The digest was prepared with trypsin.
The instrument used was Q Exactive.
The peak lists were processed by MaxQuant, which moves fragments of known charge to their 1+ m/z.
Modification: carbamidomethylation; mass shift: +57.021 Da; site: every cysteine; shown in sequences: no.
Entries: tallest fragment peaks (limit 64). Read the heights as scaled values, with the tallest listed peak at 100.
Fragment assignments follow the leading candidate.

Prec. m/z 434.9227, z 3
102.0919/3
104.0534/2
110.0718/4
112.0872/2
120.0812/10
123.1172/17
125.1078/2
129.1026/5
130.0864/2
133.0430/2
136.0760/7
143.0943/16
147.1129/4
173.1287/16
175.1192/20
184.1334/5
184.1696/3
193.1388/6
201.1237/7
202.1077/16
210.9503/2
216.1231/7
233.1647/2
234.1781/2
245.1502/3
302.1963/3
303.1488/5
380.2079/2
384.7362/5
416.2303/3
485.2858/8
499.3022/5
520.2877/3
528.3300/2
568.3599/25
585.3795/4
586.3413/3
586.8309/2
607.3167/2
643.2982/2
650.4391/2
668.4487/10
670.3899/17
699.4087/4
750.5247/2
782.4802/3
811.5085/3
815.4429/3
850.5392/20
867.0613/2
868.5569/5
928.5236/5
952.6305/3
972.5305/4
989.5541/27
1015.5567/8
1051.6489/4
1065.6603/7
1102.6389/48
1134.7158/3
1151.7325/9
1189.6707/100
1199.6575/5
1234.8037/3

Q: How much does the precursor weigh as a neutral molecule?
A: Using (m/z − 1.00728) × 3, the mass is 1301.746 Da.

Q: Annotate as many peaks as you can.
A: y1+ +R (175.1192), y6+ (670.3899), y8+ +YR (989.5541), y9+ +I (1102.6389), y10+ +S (1189.6707), b2+ +LS (201.1237), y8-NH3+ (972.5305), y10-NH3++ (586.8309), a2+ (173.1287), SIYR internal (520.2877), imm(R-NH3) (112.0872), imm(Y) (136.0760)

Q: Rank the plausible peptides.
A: LSIYRPGLLDR (almost certain, 98%)